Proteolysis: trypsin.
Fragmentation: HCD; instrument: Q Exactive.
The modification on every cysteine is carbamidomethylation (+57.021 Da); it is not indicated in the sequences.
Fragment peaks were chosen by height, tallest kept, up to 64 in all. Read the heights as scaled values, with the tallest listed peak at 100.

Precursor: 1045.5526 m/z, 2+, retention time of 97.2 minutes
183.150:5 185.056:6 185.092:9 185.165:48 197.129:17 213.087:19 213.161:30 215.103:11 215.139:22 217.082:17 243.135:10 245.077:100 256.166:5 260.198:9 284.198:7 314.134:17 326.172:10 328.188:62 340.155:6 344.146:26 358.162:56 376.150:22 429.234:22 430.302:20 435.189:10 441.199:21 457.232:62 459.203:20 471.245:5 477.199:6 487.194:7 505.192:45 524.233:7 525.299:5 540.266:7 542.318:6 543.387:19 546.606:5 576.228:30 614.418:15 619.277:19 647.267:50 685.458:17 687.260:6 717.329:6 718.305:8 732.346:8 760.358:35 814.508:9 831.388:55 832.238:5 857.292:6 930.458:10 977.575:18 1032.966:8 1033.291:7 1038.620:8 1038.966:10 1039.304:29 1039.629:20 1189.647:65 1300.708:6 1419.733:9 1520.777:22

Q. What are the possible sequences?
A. LVDEITTEPDYEAALAVLK
Match confidence: 99%

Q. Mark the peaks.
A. {"y11": 1189.647, "b3": 328.188, "b4": 457.232, "int. DEI": 358.162, "int. PDYEAA": 647.267, "a2": 185.165, "int. EPDY": 505.192, "int. PDYEA": 576.228, "b2": 213.161, "int. VDE": 344.146, "y14": 1520.777, "int. PDY": 376.150, "a4": 429.234, "y4": 430.302, "y5": 543.387, "y9": 977.575, "y7": 685.458, "y6": 614.418, "y17-H2O++": 930.458, "int. YEAA": 435.189, "y13": 1419.733, "y2": 260.198, "y8": 814.508, "int. LAV": 284.198, "int. AAL": 256.166}

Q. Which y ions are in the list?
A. y2, y4, y5, y6, y7, y8, y9, y11, y13 and y14.

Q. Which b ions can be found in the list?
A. b2, b3 and b4.